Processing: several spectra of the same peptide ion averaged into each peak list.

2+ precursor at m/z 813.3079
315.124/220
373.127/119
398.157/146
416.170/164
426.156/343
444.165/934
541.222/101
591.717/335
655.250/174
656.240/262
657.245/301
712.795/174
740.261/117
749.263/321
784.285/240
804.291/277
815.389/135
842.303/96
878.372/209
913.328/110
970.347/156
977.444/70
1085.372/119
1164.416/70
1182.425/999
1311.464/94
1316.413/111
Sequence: GAADEPDGEEDDDYK
P(correct): 0.99
Modifications: none; Theoretical neutral mass: 1624.6013 Da; Intensity explained: 82%
Explained peaks: 655.250 (y5) | 784.285 (y6) | 913.328 (y7) | 970.347 (y8) | 1085.372 (y9) | 1182.425 (y10) | 591.717 (y10(2+)) | 1311.464 (y11) | 749.263 (y13(2+)) | 315.124 (b4) | 444.165 (b5) | 541.222 (b6) | 656.240 (b7) | 842.303 (b9) | 1316.413 (b13) | 1164.416 (y10-18) | 740.261 (y13-18(2+)) | 426.156 (b5-18) | 416.170 (a5) | 804.291 (precursor-18(2+))

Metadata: Sampled organism(s): Zea mays. Which fragmentation method? CID.